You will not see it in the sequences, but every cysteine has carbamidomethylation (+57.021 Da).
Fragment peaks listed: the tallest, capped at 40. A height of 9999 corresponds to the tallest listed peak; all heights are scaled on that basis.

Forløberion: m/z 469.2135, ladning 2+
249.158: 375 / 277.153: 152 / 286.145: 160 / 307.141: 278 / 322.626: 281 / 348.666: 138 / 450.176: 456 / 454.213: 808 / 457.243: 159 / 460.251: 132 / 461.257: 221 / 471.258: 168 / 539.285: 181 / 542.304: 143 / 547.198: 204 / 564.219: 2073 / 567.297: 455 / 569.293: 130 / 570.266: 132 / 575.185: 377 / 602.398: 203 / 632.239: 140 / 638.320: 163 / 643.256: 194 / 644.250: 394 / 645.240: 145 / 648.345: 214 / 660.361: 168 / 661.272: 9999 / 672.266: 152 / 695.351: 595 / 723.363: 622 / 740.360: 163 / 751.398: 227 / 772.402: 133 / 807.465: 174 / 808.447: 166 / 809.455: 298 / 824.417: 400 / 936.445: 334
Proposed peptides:
1) YLPNCDR | strong, 90%
Precursor mass error: +0.1 ppm
Matched intensity: 64%
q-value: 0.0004
Termini: one end was not made by the enzyme
Order not shown by the fragments: Y1-L2, C5-R7
Peak assignments:
a2+ 249.158
b2+ 277.153
y5-NH3++ 322.626
y3+ 450.176
y4-NH3+ 547.198
y4+ 564.219
y5-H2O+ 643.256
y5-NH3+ 644.250
y5+ 661.272

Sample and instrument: Biological source: Homo sapiens. Tissue ground in liquid nitrogen, lysed in Triton X-100 buffer with protease inhibitors, acetone precipitated, trypsin digested, reduced and alkylated, desalted on Strata X SPE; Khib peptide enrichment for the modification analysis; timsTOF Pro LC-MS/MS. The proteins underwent trypsin digestion. The instrument in this experiment was timsTOF Pro. Note that fragments of known charge are reported as if singly charged.